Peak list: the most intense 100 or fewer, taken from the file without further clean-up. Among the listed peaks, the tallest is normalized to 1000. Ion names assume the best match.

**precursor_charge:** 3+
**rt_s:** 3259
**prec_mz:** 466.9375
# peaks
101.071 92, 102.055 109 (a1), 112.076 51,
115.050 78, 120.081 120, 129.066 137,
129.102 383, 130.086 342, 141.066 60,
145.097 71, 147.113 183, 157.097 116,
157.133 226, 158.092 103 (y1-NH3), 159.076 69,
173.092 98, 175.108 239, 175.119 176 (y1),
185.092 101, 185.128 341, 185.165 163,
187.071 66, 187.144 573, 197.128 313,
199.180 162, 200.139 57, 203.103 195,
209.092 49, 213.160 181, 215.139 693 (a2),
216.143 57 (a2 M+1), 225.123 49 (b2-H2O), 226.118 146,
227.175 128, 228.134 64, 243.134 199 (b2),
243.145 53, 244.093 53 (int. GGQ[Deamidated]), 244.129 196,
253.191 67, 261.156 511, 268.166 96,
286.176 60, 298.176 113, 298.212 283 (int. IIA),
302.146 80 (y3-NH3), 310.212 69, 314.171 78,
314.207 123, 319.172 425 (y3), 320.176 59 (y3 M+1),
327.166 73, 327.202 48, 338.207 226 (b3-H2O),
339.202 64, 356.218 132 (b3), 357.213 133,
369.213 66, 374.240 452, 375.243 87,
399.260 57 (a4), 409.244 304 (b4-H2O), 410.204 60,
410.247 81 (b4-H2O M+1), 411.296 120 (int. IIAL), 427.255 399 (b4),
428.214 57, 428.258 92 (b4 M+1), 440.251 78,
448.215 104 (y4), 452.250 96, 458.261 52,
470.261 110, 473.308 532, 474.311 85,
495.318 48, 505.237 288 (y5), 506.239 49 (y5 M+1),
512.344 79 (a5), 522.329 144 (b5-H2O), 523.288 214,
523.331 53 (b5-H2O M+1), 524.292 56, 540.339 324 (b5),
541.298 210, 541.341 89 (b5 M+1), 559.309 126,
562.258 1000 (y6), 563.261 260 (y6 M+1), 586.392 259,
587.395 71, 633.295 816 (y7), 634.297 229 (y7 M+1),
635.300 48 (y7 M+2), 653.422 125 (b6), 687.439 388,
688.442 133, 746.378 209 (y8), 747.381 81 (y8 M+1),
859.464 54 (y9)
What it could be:
#1 EIIALLLAGGQ[Deamidated]GSR, probability 0.98
Theoretical neutral mass: 1397.7878 Da
Mass error: +2.0 ppm
Cleavages seen: 11 of 13
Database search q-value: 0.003
Observed mass: 1397.791 Da
Order taken from the database: E1-I2, G12-S13

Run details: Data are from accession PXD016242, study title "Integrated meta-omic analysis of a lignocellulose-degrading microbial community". The sample: organism: SEM1b microbial consortium (Ruminiclostridium thermocellum, Coprothermobacter proteolyticus, Methanothermobacter thermautotrophicus and others); material: cells from culture; medium: spruce cellulose medium; time: 23 h. Digestion protease: trypsin. The mass spectrometer used was Q Exactive, with HCD as the fragmentation method.